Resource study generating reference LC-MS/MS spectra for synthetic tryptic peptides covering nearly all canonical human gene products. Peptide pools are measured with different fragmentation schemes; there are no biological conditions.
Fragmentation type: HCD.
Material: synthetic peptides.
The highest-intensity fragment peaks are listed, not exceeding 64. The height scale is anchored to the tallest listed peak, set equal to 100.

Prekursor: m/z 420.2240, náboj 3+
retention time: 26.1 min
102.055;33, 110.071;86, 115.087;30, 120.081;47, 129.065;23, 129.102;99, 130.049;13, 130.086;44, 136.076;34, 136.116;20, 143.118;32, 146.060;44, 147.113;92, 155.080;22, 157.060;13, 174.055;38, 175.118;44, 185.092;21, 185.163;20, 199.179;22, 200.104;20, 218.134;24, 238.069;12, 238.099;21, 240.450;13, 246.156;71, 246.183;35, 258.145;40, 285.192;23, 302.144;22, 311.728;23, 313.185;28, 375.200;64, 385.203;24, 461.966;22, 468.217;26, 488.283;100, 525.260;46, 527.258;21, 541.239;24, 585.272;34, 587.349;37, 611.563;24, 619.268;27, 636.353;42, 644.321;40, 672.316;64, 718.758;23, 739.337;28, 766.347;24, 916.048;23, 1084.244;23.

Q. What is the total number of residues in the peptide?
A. It has 11 residues.

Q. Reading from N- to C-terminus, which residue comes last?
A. R (arginine).

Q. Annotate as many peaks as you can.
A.
y1 +R: 175.118
y2 +A: 246.156
y3 +E: 375.200
y4 +L: 488.283
y5 +V: 587.349
b3 +RPM: 385.203
b6 +ASE: 672.316
b5-H2O: 525.260
a6: 644.321
imm E: 102.055

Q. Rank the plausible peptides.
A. RPMASEVLEAR
Est. probability: 99%